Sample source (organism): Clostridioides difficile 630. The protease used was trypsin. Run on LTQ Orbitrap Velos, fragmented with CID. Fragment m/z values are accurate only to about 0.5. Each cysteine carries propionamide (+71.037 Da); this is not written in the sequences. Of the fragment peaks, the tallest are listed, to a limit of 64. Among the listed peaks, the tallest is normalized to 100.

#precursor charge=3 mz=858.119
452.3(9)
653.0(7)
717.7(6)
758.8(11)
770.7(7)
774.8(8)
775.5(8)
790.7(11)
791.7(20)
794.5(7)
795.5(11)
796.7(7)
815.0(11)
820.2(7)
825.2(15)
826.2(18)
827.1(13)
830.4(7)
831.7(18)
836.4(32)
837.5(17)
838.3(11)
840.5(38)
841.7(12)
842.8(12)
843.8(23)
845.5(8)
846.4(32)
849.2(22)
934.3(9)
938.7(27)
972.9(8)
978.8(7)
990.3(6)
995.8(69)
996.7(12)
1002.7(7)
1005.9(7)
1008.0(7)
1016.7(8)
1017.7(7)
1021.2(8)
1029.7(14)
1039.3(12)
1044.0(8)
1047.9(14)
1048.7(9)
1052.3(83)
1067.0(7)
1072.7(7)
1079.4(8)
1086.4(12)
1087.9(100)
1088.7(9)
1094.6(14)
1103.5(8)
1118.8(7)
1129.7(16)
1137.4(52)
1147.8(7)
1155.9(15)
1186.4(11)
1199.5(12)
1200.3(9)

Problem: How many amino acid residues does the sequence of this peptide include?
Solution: It contains 23 residues.

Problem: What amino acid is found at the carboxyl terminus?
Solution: Residue: arginine (R).

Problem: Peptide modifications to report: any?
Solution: No modification to report.

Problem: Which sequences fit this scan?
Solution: EAVVALNDVLDEGLNLHPLQEQR (prob. 0.99)

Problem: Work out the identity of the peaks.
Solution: 452.3 b5-18 | 653.0 y11^2+ | 717.7 y12^2+ | 758.8 y20^3+ | 774.8 y13^2+ | 791.7 y21^3+ | 794.5 b8-18 | 831.7 y14^2+ | 938.7 y16^2+ | 995.8 y17^2+ | 1052.3 y18^2+ | 1087.9 y19^2+ | 1137.4 y20^2+ | 1199.5 b22^2+

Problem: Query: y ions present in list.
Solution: y11, y12, y13, y14, y16, y17, y18, y19, y20 and y21.

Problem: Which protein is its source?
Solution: Vitamin B12-dependent ribonucleotide reductase (CD630_12610, Q18BC3), residues 396 to 418.